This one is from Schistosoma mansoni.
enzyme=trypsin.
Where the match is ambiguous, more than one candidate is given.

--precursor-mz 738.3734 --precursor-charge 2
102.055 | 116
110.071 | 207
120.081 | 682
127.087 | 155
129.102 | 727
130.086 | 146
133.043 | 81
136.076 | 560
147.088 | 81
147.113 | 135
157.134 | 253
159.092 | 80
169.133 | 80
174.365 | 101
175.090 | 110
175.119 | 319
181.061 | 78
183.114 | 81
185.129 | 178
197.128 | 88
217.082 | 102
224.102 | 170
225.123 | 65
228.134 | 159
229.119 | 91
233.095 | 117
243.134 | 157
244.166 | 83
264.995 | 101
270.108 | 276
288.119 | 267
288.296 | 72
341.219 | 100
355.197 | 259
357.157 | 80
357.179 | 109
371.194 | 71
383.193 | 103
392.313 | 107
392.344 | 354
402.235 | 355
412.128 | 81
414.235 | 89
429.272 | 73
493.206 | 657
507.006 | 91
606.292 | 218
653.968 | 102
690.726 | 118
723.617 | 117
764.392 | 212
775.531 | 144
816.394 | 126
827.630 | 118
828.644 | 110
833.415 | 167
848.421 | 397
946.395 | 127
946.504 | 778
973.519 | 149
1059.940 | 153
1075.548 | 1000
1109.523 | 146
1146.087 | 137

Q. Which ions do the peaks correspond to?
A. 147.11 -> y1 +K | 493.21 -> y4 +C(+57.02)GE | 606.29 -> y5 +L | 833.42 -> y7 +NL | 946.50 -> y8 +L | 1075.55 -> y9 +E | 217.08 -> b2 +ES | 288.12 -> b3 +A | 129.10 -> y1-H2O | 130.09 -> y1-NH3 | 816.39 -> y7-NH3 | 270.11 -> b3-H2O | 383.19 -> b4-H2O | 102.06 -> a1 | 341.22 -> internal-LNL | 357.18 -> internal-ELN | 133.04 -> Imm-C(cam)

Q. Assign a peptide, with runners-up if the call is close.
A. ESAIELNLLC(+57.02)GEK (confidence 99%)

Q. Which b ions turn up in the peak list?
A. b2 and b3.

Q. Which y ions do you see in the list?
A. y1, y4, y5, y7, y8 and y9.

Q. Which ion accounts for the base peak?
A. m/z 1075.548 is identified as y9, representing the last 9 residues (ELNLLCGEK), charge 1+.

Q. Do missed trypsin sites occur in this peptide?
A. Zero missed sites.